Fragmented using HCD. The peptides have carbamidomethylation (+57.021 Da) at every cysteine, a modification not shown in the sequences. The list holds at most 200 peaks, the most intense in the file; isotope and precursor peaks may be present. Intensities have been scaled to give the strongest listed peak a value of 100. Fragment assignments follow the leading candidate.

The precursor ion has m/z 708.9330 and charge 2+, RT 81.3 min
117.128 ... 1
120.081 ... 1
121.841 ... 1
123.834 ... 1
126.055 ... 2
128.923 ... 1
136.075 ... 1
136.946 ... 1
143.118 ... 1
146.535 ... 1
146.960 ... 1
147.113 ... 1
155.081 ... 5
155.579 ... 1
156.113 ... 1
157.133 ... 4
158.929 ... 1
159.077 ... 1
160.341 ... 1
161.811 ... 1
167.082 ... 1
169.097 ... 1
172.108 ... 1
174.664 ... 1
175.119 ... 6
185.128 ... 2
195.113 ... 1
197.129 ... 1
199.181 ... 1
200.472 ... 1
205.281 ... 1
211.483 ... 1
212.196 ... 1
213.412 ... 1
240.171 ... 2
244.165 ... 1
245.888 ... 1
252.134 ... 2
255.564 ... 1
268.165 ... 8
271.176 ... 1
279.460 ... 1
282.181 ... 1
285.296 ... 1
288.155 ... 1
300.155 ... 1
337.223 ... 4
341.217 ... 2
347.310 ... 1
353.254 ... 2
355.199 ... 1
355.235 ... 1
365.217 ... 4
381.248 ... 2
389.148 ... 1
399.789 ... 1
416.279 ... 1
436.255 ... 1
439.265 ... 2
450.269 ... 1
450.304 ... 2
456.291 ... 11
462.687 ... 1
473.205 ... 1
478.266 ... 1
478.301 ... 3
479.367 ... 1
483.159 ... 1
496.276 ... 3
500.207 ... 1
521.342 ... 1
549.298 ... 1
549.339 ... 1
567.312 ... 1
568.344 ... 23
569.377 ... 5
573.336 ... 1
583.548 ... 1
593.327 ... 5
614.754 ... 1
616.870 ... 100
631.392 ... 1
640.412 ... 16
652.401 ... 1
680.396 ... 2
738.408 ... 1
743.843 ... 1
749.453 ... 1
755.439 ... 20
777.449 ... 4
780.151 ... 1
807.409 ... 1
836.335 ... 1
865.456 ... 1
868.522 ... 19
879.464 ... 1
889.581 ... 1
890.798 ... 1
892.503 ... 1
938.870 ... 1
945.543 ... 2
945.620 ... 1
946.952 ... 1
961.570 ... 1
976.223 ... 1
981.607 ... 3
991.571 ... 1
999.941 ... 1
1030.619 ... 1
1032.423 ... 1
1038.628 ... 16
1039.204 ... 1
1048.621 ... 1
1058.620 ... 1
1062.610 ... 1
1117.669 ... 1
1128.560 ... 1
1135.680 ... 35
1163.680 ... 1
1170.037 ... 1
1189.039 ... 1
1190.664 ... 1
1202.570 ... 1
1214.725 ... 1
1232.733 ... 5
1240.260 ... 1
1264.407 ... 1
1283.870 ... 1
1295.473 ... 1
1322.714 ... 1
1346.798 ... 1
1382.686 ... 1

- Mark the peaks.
  155.081 = PG internal | 157.133 = a2 | 169.097 = PA internal | 175.119 = y1 | 185.128 = b2 | 195.113 = PP internal | 252.134 = PPG internal | 268.165 = PGL internal | 271.176 = y2-NH3 | 282.181 = b3 | 300.155 = LDA internal | 365.217 = LPPG internal | 381.248 = PGLL internal | 436.255 = b5 | 439.265 = y4-NH3 | 456.291 = y4 | 478.301 = PPGLL internal | 496.276 = PGLLD internal | 521.342 = a6 | 549.339 = b6 | 567.312 = PGLLDA internal | 568.344 = y11++ | 569.377 = y5 | 593.327 = PPGLLD internal | 616.870 = y12++ | 640.412 = y6 | 738.408 = y7-NH3 | 749.453 = a8 | 755.439 = y7 | 777.449 = b8 | 868.522 = y8 | 961.570 = b10 | 981.607 = y9 | 1038.628 = y10 | 1058.620 = b11 | 1117.669 = y11-H2O | 1135.680 = y11 | 1214.725 = y12-H2O | 1232.733 = y12

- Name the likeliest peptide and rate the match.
  ALPPGLLDALPALR (confident, 99%)